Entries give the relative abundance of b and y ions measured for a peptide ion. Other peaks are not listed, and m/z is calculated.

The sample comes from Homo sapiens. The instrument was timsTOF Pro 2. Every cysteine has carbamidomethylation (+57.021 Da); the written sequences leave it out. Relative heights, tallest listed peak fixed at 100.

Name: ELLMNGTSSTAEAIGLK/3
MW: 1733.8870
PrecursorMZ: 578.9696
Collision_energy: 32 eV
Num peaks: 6
317.218 45 y3
430.302 100 y4
630.382 41 y6
701.419 31 y7
802.467 16 y8
889.499 49 y9

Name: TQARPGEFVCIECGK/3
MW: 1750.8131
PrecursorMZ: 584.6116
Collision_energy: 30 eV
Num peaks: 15
230.114 68 b2
364.165 65 y3
370.688 100 b7++
444.222 65 b8++
493.208 60 y4
493.756 12 b9++
573.772 97 b10++
606.292 87 y5
740.369 52 b7
761.861 64 y13++
766.322 68 y6
825.890 61 y14++
887.437 72 b8
986.505 44 b9
1012.459 37 y8

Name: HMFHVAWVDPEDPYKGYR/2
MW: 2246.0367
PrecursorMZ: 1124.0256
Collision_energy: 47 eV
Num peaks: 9
553.234 86 b4
652.302 53 b5
723.340 33 b6
783.415 35 y6
909.419 71 b7
1008.487 21 b8
1123.514 52 b9
1124.537 100 y9
1338.632 35 y11